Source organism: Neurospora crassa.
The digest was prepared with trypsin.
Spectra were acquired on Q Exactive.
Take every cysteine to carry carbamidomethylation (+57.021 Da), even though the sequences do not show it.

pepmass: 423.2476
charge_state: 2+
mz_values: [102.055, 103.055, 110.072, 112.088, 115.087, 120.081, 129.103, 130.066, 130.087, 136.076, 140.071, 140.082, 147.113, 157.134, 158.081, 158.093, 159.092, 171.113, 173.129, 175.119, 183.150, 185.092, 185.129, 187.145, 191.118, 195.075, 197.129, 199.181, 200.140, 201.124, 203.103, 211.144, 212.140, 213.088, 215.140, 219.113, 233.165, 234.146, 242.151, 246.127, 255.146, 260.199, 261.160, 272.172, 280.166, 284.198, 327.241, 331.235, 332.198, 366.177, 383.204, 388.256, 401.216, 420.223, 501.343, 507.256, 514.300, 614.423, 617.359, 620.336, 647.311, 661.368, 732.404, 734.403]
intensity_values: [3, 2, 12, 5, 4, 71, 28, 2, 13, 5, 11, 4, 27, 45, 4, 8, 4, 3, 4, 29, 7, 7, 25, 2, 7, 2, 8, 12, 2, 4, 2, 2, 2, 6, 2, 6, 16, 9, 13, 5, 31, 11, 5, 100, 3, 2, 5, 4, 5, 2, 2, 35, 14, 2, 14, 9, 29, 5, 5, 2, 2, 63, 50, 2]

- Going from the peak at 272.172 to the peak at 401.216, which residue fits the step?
  The difference is 129.044, which corresponds to glutamate (E), residue mass 129.043.

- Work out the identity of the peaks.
  175.119 = y(1); 272.172 = y(2); 401.216 = y(3); 514.300 = y(4); 661.368 = y(5); 732.404 = y(6); 185.129 = b(2); 332.198 = b(3); 158.093 = y(1)-NH3; 255.146 = y(2)-NH3; 383.204 = y(3)-H2O; 157.134 = a(2); 191.118 = internal AF-CO; 219.113 = internal AF; 233.165 = internal FL-CO; 261.160 = internal FL; 102.055 = immonium E; 112.088 = immonium R-NH3; 120.081 = immonium F

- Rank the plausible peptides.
  IAFLEPR [high, 99%]

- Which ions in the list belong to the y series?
  y1, y2, y3, y4, y5 and y6.

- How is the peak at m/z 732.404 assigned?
  At m/z 732.404: y(6), corresponding to the last 6 residues (AFLEPR), charge 1+.

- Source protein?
  ubiquitinyl hydrolase 1 (NCU04333, Q7S728), residues 527 to 533.